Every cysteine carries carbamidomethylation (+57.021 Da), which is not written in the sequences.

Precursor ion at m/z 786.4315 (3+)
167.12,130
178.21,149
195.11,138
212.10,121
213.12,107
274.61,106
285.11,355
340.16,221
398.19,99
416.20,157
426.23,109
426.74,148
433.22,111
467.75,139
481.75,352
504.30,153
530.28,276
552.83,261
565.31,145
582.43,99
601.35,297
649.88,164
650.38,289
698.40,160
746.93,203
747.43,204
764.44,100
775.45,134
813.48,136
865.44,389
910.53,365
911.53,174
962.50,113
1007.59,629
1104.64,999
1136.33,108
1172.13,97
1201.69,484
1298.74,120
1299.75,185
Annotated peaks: internal PP-CO = 167.12, internal PP = 195.11, internal PN = 212.10, b2+ = 285.11, internal PNQ = 340.16, b3+ = 398.19, b7++ = 433.22, b8++ = 481.75, y9++ = 504.30, b9++ = 530.28, y10++ = 552.83, y11++ = 601.35, y12++ = 649.88, y13++ = 698.40, y14++ = 746.93, y14++ iso1 = 747.43, y7+ = 813.48, b7+ = 865.44, y8+ = 910.53, b8+ = 962.50, y9+ = 1007.59, y10+ = 1104.64, y11+ = 1201.69, y12+ = 1298.74, y12+ iso1 = 1299.75
Sequences that fit: {"[+26.0157]-EEIKPNQPPPPPPPPKVDQVK": 0.90}
Explained intensity: 76%
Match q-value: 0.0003
Species: Flavobacterium johnsoniae
Order not fixed by the main ion series: E1-E2, K4-Q7, P15-K21

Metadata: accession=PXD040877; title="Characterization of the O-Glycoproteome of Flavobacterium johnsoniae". The sample was taken from Flavobacterium johnsoniae UW101. Sample details: strain: UW101; extract: SDS-PAGE gel bands, trypsin digest. Digestion was done with trypsin. Mass spectrometer used: Orbitrap Fusion Lumos.